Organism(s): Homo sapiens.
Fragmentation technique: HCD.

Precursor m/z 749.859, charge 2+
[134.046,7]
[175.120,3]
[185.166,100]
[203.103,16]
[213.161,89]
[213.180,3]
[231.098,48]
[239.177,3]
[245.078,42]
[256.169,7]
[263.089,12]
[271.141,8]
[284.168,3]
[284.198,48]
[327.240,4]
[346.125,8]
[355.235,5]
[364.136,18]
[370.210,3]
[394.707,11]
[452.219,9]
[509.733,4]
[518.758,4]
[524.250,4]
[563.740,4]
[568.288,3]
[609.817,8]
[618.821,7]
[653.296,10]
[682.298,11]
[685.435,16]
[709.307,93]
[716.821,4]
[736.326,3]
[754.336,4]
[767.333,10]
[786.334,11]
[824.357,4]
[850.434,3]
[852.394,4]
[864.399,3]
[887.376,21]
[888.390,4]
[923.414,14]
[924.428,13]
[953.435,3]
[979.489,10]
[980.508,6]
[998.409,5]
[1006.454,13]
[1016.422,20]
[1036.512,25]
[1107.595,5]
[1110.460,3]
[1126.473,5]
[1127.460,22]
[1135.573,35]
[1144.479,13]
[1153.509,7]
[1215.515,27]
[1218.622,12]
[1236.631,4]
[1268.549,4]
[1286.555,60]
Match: VLAAQETHEGVTED - 0.99
PTMs: none
Formula: C62H99N17O26
Calculated monoisotopic mass: 1497.6947 Da
Bond coverage: 11 of 13
Protein match: Coatomer subunit beta' (COPB2, P35606)
Protein positions: 495-508
Species: Homo sapiens
Precursor neutral mass: 1497.703 Da
Identified fragments:
ion	m/z
y1	134.046
a2	185.166
internal ET-CO	203.103
b2	213.161
internal ET	231.098
y2-H2O	245.078
internal LAA	256.169
y2	263.089
internal AAQ	271.141
b3	284.198
a4	327.240
y3-H2O	346.125
b4	355.235
y3	364.136
b10++	518.758
y10-H2O++	563.740
b11++	568.288
b12-H2O++	609.817
b12++	618.821
y7	786.334
y8	887.376
b9	979.489
y9-H2O	998.409
y9	1016.422
b10	1036.512
y10-H2O	1126.473
y10-NH3	1127.460
b11	1135.573
y10	1144.479
y11	1215.515
b12-H2O	1218.622
b12	1236.631
y12-H2O	1268.549
y12	1286.555